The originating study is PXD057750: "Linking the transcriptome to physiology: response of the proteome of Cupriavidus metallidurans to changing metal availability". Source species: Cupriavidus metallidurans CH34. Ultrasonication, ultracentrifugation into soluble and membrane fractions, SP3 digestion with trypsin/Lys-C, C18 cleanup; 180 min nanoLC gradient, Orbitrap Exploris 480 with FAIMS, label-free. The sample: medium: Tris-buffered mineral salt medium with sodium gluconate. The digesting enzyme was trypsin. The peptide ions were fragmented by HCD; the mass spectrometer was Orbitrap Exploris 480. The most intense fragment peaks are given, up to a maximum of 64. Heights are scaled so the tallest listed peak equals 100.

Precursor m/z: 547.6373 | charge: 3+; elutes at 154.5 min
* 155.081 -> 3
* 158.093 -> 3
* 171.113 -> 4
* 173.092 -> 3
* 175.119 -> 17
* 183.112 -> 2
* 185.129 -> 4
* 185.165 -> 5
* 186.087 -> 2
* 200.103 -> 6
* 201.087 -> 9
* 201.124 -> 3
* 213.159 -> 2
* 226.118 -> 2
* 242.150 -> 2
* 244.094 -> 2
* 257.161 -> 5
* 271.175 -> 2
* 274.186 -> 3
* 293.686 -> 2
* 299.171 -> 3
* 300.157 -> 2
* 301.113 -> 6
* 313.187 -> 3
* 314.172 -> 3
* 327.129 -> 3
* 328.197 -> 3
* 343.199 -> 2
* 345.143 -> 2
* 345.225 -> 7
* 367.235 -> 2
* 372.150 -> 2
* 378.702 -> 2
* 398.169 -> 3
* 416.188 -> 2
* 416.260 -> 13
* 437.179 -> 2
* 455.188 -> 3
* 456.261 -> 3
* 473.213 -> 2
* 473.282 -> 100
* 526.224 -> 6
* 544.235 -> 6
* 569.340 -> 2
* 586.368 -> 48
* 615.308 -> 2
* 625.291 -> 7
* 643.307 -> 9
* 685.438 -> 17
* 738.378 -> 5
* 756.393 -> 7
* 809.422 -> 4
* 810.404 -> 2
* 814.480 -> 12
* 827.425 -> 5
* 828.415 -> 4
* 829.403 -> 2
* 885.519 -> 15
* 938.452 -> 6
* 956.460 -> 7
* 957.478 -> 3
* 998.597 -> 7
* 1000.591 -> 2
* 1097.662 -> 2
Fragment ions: 155.081 is int(AT-18), 158.093 is a3, 171.113 is int(AV), 173.092 is int(AT), 175.119 is y1, 185.129 is int(LA), 185.165 is int(VL-28), 186.087 is b3, 200.103 is int(GAA), 201.087 is int(AE), 213.159 is int(VL), 242.150 is int(LGA), 244.094 is int(AGD), 257.161 is y2-17, 274.186 is y2, 293.686 is y6^2, 299.171 is int(GAAV), 300.157 is int(AEV), 301.113 is b4, 313.187 is int(LGAA), 314.172 is int(LAE), 328.197 is y3-17, 343.199 is int(ATAV), 345.143 is int(GDAT), 345.225 is y3, 372.150 is b5, 416.260 is y4, 455.188 is b6-18, 456.261 is y5-17, 473.282 is y5, 526.224 is b7-18, 544.235 is b7, 569.340 is y6-17, 586.368 is y6, 615.308 is a8, 625.291 is b8-18, 643.307 is b8, 685.438 is y7, 738.378 is b9-18, 756.393 is b9, 809.422 is b10-18, 814.480 is y8, 827.425 is b10, 885.519 is y9, 938.452 is b11-18, 956.460 is b11, 998.597 is y10, 1097.662 is y11
Best hit: GAGDATAVLAEVLGAAVR
How sure: 0.99
PTMs: none; Molecular formula: C70H121N21O24; Monoisotopic mass: 1639.8893 Da; Precursor mass error: +0.4 ppm; Bond coverage: 14 of 17; Measured neutral mass: 1639.890 Da; Stretches of unproven order: G1-G3, T6-A7